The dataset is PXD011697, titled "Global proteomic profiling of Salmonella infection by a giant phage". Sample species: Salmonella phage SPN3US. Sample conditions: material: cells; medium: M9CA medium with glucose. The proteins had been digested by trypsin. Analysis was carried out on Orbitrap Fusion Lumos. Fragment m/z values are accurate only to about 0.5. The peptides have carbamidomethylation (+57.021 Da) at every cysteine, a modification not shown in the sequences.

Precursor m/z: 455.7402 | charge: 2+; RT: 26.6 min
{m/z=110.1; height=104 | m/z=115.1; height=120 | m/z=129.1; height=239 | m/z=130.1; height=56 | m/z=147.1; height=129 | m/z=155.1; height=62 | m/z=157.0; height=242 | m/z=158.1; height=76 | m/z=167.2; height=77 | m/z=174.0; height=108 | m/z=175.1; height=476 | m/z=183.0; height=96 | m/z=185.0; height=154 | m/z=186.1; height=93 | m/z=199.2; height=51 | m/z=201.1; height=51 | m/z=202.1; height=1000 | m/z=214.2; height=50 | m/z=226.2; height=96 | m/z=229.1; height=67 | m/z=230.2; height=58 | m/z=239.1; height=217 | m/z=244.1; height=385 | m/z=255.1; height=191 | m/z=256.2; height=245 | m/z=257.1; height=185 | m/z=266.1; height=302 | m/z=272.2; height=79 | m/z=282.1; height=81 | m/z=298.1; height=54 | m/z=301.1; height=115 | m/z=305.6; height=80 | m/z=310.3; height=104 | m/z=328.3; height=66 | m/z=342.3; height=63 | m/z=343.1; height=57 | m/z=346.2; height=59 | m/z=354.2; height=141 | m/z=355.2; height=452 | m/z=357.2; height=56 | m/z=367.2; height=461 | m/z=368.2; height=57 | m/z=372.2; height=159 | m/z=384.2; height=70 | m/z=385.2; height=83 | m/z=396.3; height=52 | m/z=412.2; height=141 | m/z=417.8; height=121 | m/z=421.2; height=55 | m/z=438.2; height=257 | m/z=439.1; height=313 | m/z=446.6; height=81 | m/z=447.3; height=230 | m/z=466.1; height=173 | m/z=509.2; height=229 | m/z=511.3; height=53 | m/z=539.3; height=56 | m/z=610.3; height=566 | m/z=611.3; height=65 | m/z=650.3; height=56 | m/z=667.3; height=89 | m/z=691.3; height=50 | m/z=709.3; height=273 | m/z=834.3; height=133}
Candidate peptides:
1) SNVTHQPK (secure)
Chemical formula: C38H63N13O13 | Precursor mass error: -1.1 ppm | Intensity explained: 50% | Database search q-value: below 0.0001
Peak identities: b2 202.1 | y5 610.3 | y6++ or y3-NH3 355.2 | y2 244.1 | y6 709.3 | y1-H2O 129.1 | y4 509.2 | y4++ 255.1 | y3 372.2 | b2-NH3 185.0 | y3-H2O 354.2 | y7++ 412.2 | y1 147.1 | b3 301.1 | a2 174.0 | immonium H 110.1 | y2-H2O 226.2 | b6 667.3 | b4-NH3 385.2 | p-H2O++ 446.6 | y5++ 305.6 | b4-H2O 384.2 | y5 isotope 611.3 | b6-NH3 650.3 | b5 539.3 | y6-H2O 691.3